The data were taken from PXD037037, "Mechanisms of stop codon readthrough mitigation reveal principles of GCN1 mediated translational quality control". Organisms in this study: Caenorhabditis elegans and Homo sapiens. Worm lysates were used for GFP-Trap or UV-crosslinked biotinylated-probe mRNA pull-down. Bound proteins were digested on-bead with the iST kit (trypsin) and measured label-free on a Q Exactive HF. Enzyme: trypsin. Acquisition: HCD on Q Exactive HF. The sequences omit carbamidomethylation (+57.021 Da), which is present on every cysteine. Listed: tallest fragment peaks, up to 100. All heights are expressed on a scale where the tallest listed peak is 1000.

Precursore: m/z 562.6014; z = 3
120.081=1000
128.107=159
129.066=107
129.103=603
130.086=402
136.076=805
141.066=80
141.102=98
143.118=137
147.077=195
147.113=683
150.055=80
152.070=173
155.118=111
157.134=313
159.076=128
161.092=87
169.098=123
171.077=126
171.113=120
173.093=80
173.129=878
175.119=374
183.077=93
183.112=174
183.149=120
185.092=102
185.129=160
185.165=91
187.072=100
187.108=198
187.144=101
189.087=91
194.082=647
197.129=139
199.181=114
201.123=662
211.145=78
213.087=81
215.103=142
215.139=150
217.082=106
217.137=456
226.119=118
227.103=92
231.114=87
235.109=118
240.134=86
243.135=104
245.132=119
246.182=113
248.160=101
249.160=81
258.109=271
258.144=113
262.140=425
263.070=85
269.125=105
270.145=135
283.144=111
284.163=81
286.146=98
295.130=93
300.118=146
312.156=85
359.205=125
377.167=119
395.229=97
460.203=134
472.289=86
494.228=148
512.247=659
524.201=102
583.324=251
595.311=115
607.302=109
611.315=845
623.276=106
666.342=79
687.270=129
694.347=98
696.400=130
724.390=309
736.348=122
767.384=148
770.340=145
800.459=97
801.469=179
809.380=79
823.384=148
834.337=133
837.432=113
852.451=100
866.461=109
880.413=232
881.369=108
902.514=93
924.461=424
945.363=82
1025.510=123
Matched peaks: 120.081 (imm(F)); 129.103 (y1-H2O+); 130.086 (y1-NH3+); 136.076 (imm(Y)); 147.113 (y1+); 189.087 (y3++); 262.140 (y2+); 269.125 (b2-NH3+); 286.146 (b2+); 377.167 (y3+); 460.203 (y4-CH4SO+); 494.228 (b4-H2O+); 512.247 (b4+); 524.201 (y4+); 583.324 (a5+); 611.315 (b5+); 687.270 (y5+); 696.400 (a6+); 724.390 (b6+); 770.340 (b12++); 834.337 (y6+); 852.451 (b7+); 945.363 (y7-NH3+)
Interpretation: ERPEVIQFYM[Oxidation]DDK
Match confidence: 0.99
Formula: C74H112N18O25S | Precursor mass error: +3.4 ppm | Bond coverage: 10 of 12 | Neutral mass: 1684.782 Da | Residues whose order the peaks leave open: E1-R2, P3-E4